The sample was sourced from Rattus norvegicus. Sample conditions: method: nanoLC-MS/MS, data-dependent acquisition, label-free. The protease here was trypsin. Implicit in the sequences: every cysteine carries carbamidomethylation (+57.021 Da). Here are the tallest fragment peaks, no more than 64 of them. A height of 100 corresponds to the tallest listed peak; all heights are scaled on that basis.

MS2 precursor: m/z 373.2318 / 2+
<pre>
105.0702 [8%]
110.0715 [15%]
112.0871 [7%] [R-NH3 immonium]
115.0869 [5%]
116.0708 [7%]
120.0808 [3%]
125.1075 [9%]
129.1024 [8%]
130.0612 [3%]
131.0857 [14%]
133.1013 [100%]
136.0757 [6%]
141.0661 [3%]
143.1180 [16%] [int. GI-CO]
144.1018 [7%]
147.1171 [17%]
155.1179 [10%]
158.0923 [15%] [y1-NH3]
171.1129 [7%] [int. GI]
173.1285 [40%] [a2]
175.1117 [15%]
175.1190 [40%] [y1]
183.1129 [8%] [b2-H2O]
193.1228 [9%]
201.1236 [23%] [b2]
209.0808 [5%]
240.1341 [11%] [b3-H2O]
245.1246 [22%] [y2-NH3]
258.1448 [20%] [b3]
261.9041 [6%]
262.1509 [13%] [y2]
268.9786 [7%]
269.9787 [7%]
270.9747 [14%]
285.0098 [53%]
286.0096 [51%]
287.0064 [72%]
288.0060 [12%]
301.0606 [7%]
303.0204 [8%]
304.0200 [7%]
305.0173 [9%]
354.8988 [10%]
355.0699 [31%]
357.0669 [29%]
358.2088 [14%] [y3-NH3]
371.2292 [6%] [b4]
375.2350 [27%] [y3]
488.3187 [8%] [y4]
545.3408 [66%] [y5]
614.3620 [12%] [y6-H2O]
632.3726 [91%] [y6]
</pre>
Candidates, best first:
  LSGILSR [secure, 98%]
Mods: none
Monoisotopic mass: 744.4494 Da
Precursor error: -0.5 ppm
Explained intensity: 44%
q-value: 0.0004